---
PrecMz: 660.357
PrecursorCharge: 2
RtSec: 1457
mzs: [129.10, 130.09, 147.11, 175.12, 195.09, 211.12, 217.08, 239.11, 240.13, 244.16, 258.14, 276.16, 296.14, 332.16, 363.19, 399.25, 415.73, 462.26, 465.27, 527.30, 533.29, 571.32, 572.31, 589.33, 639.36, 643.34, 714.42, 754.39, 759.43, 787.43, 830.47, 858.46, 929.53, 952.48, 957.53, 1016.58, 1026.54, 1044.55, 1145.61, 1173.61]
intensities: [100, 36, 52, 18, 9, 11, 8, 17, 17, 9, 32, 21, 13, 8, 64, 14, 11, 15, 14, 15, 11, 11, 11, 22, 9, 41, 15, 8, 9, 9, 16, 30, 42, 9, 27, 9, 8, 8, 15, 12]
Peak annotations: 147.11 -> y1 +K, 276.16 -> y2 +E, 363.19 -> y3 +S, 462.26 -> y4 +V, 533.29 -> y5 +A, 399.25 -> b3 +NKR, 527.30 -> b4 +Q, 787.43 -> b6 +PY, 858.46 -> b7 +A, 957.53 -> b8 +V, 1044.55 -> b9 +S, 129.10 -> y1-H2O, 130.09 -> y1-NH3, 258.14 -> y2-H2O, 1026.54 -> b9-H2O, 759.43 -> a6, 830.47 -> a7, 929.53 -> a8, 217.08 -> internal-SE, 332.16 -> internal-PYA
Best candidate: NKRQPYAVSEK [0.99]
Modifications: none
Observed mass: 1318.699 Da

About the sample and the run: The sample: material: conidial surface peptides (trypsin shaving); medium: potato dextrose agar. Cleaved with trypsin. The mass spectrometer used for acquisition was Q Exactive HF.